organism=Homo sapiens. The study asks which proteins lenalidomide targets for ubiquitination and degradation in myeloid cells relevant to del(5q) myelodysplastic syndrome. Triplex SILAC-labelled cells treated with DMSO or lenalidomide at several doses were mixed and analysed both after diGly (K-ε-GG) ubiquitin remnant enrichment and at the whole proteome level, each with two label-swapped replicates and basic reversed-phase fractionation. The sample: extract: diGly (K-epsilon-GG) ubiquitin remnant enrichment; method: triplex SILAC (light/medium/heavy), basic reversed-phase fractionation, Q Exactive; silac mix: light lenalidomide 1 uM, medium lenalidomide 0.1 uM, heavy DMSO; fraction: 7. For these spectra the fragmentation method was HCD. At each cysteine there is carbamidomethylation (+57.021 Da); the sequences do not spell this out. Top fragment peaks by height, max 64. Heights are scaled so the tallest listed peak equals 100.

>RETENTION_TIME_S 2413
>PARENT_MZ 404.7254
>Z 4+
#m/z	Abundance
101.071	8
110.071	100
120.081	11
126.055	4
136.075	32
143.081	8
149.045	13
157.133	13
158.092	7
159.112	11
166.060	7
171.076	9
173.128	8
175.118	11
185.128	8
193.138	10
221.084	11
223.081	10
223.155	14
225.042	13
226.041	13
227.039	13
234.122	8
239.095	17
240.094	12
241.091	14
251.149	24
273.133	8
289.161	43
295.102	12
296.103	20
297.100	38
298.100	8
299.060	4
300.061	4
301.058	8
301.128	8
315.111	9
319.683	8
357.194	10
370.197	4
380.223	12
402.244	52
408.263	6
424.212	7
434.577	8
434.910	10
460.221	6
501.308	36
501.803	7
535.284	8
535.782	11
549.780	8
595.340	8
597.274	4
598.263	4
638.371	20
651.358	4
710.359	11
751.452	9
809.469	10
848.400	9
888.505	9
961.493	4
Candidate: QSVYHLHIHVLGGR [0.99]
Elemental formula: C73H114N24O18; Error: -1.1 ppm; Share of listed intensity explained: 54%; Backbone bonds with an ion: 9 of 13; From protein: Adenosine 5'-monophosphoramidase HINT2 (HINT2, Q9BX68); Location: 143-156; Protein's organism: Homo sapiens; Neutral mass: 1614.872 Da
Ions assigned: [(101.071, "a1"), (110.071, "immonium H"), (136.075, "immonium Y"), (158.092, "y1-NH3"), (175.118, "y1"), (223.155, "HL-CO internal"), (251.149, "HL internal"), (273.133, "YH-CO internal"), (289.161, "y3"), (301.128, "YH internal"), (380.223, "y10+++"), (402.244, "y4"), (424.212, "b7-H2O++"), (434.577, "y11+++"), (434.910, "y11+++ isotope"), (460.221, "b4-H2O"), (501.308, "y5"), (549.780, "b9-NH3++"), (597.274, "b5-H2O"), (598.263, "b5-NH3"), (638.371, "y6"), (651.358, "y11++"), (710.359, "b6-H2O"), (751.452, "y7"), (848.400, "b7-NH3"), (888.505, "y8")]